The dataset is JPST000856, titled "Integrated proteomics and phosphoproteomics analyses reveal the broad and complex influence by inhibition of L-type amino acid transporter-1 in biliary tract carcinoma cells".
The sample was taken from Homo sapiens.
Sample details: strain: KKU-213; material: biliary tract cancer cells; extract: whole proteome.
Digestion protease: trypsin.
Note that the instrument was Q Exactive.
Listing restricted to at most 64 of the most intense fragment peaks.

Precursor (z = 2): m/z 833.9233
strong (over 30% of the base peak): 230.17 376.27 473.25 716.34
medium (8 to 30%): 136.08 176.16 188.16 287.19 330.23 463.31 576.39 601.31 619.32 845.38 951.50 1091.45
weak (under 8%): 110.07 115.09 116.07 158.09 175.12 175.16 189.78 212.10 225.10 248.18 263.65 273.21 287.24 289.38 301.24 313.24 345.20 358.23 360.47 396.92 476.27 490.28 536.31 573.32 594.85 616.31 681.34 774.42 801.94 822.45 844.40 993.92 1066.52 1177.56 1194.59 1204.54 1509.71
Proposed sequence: (+229.16)-GADQN(+0.98)EMDISK(+229.16)
P(correct): 99%
Mods: a TMT 6/10/11-plex tag on the N-terminus, deamidation on N5 and a TMT 6/10/11-plex tag on K11
Molecular formula: C63[13C]8H117N15[15N]2O26S
Theoretical neutral mass: 1665.8285 Da
Error: +2.1 ppm
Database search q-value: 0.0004
Protein: Nucleosome-remodeling factor subunit BPTF (BPTF, Q12830)
Neutral mass: 1665.832 Da
Order not fixed by the main ion series: M7-D8
Annotated peaks: y1 = 376.27, y2 = 463.31, y3 = 576.39, y5 = 822.45, y6 = 951.50, y7 = 1066.52, y8 = 1194.59, b1 = 287.19, b2 = 358.23, b3 = 473.25, b4 = 601.31, b5 = 716.34, b6 = 845.38, b8 = 1091.45, b9 = 1204.54, y8-NH3 = 1177.56, a2 = 330.23, a4 = 573.32, tag ion = 230.17